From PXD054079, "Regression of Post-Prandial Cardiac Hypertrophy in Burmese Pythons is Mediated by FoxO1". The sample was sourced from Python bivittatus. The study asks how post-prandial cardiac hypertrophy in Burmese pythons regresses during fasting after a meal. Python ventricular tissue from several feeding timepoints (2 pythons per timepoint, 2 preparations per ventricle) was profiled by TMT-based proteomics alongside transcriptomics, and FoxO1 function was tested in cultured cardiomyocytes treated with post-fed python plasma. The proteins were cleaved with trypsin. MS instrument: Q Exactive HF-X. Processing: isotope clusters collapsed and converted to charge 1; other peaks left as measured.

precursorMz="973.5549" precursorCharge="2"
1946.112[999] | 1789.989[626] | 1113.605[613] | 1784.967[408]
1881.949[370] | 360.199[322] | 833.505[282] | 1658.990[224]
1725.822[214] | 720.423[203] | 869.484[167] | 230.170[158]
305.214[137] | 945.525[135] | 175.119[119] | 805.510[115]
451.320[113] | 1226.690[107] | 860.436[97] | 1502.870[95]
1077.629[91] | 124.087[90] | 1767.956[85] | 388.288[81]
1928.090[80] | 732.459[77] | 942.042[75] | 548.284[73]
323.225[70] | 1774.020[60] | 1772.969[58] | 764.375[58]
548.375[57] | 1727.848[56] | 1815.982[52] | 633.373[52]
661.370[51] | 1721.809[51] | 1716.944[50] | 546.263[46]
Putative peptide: ATDK(tmtpro)LPFPIIADANR (confidence 0.99)
Mods: a TMTpro tag on K4; Calculated monoisotopic mass: 1945.0958 Da; Intensity explained: 51%; Backbone bonds with an ion: 8 of 14; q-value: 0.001; Source protein: Peroxiredoxin-6 (PRDX6, A0A9F2N7J1); Position in protein: 93-107; Residues the ladder does not order: A1-T2, P6-F7, P8-I10, A11-D12, A13-N14
Peak assignments: 175.12 y1, 305.21 cleaved tag, 360.20 y3, 546.26 y5, 720.42 b4, 805.51 a5, 833.51 b5, 869.48 y8, 1077.63 b7, 1113.61 y10, 1226.69 y11, 1658.99 y12, 1774.02 y13, 1946.11 prec